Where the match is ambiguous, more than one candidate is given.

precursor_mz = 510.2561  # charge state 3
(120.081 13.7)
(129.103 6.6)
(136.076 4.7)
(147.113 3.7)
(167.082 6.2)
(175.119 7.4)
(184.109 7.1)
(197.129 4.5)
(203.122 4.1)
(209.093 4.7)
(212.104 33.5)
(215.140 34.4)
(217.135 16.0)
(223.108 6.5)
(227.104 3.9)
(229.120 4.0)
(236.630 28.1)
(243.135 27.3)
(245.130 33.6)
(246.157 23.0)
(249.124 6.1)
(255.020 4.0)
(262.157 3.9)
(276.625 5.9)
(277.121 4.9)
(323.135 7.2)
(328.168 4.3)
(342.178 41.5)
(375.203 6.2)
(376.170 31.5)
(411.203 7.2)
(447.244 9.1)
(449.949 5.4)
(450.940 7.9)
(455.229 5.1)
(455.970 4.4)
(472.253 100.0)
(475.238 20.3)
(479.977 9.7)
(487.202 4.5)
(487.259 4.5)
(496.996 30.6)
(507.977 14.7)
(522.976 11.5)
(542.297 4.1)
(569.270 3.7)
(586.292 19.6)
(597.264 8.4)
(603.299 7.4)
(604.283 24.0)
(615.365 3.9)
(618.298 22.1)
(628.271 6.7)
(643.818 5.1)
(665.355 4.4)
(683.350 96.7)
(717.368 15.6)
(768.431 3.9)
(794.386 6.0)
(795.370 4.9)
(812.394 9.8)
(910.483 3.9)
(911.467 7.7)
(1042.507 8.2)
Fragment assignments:
  120.08 imm. F
  175.12 y1
  184.11 internal-PN-CO
  209.09 internal-EP-H2O
  212.10 internal-PN
  215.14 a2
  217.14 internal-PF-CO
  227.10 internal-EP
  229.12 internal-VQ(deam)
  236.63 y4++
  243.14 b2
  245.13 internal-PF
  246.16 y2
  342.18 y6++
  375.20 y3
  376.17 internal-PFM
  455.23 y4-NH3
  472.25 y4
  475.24 internal-PFMV
  487.26 b4
  569.27 y5-NH3
  586.29 y5
  604.28 internal-PFMVQ(deam)
  618.30 b5
  643.82 y11++
  683.35 y6
  717.37 b6
  794.39 y7-H2O
  795.37 y7-NH3
  812.39 y7
  911.47 y8
  1042.51 y9
Proposed peptide: LEPFMVQ(deam)PNPEAR [firm]
Elemental formula: C68H105N17O21S
Protein's organism: Homo sapiens

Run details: This sample is of Homo sapiens origin. Digestion of the proteins employed trypsin. Note that fragmentation was by HCD.